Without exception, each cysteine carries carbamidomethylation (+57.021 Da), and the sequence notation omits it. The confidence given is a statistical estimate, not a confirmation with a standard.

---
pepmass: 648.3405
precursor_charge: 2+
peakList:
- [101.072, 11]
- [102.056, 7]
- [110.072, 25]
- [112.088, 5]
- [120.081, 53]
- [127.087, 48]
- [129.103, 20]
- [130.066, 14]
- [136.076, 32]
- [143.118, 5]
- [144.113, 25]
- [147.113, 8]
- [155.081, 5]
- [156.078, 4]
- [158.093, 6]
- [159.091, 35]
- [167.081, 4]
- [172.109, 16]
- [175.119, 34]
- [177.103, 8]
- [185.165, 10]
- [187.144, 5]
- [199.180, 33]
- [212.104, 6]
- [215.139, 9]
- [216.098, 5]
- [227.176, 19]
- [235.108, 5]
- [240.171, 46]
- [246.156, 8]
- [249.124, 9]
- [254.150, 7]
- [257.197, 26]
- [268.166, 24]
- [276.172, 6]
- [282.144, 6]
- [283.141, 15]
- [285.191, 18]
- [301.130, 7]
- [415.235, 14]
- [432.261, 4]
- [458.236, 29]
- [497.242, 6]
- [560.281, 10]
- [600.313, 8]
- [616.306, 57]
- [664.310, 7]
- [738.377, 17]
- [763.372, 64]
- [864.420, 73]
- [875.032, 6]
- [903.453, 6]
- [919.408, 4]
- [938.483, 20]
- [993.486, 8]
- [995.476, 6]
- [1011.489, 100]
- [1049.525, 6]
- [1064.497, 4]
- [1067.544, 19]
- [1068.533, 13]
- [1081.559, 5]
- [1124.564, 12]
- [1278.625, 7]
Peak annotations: 175.119 = y1 +R, 458.236 = y4 +PGE, 616.306 = y6 +GT, 763.372 = y7 +F, 864.420 = y8 +T, 1011.489 = y9 +F, 1124.564 = y10 +L, 285.191 = b2 +K(carb)L, 432.261 = b3 +F, 158.093 = y1-NH3, 993.486 = y9-H2O, 497.242 = y9-H2O++, 268.166 = b2-NH3, 415.235 = b3-NH3, 144.113 = a1, 257.197 = a2, 127.087 = internal-PG-CO, 155.081 = internal-PG, 249.124 = internal-FT, 102.056 = E immonium, 112.088 = R-NH3 immonium, 120.081 = F immonium
Shortlist:
  K(carb)LFTFGTPGER, 65%
  (carb)-KLFTFGTPGER, 25%
The site of the modification is ambiguous.
Neutral mass: 1294.666 Da

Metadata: Organism(s): Pseudomonas aeruginosa BWHPSA046. Target proteins of the cyclophostin/cyclipostin analog inhibitor probe CyC32yne were captured from a total lysate of Pseudomonas aeruginosa PAO1 by click-chemistry activity-based protein profiling. Probe-treated lysate was compared with a DMSO control lysate by label-free proteomics. The sample: strain: PAO1; material: total cell lysate; extract: streptavidin enrichment of desthiobiotin-clicked proteins. The digesting enzyme was trypsin. Acquisition instrument: Q Exactive Plus. Processing: isotope clusters collapsed and converted to charge 1; other peaks left as measured.